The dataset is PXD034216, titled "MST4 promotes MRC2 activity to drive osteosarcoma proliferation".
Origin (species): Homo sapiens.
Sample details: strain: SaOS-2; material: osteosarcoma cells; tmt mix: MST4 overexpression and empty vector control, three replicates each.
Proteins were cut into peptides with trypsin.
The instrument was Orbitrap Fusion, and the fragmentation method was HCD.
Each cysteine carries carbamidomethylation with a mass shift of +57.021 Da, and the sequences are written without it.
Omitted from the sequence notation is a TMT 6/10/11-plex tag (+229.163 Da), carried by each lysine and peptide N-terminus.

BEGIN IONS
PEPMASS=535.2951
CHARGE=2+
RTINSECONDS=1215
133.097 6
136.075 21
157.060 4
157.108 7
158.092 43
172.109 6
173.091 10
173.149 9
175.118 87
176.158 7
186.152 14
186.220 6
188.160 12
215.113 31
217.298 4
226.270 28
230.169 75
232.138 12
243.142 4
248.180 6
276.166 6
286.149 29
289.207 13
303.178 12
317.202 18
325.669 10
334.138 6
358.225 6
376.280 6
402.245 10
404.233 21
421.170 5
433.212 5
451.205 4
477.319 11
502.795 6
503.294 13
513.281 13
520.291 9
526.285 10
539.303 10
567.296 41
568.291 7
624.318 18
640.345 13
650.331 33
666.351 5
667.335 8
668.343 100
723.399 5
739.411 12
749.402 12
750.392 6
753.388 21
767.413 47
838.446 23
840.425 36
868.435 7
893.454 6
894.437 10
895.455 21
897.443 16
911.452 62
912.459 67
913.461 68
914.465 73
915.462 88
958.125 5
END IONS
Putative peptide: SSYTVAGR
Confidence in the match: 0.99
Modifications: only the fixed ones
Formula: C43[13C]4H77N12[15N]O15
Share of listed intensity explained: 50%
Bonds covered: 7 of 7
Protein match: Neurolysin, mitochondrial (NLN, Q9BYT8)
Protein's organism: Homo sapiens
Neutral mass: 1068.576 Da
Termini: one end was not made by the enzyme
Order not fixed by the main ion series: none
Ion assignments: imm. Y = 136.075, y1-H2O+ = 157.108, y1-NH3+ = 158.092, y1+ = 175.118, y2-NH3+ = 215.113, whole tag = 230.169, y2+ = 232.138, y5-H2O++ = 243.142, y3-NH3+ = 286.149, a1+ = 289.207, y3+ = 303.178, b1+ = 317.202, y4+ = 402.245, b2+ = 404.233, y5+ = 503.294, precursor-H2O++ = 526.285, a3+ = 539.303, b3+ = 567.296, a4+ = 640.345, b4-H2O+ = 650.331, y6+ = 666.351, b4+ = 668.343, b5-H2O+ = 749.402, y7+ = 753.388, b5+ = 767.413, b6+ = 838.446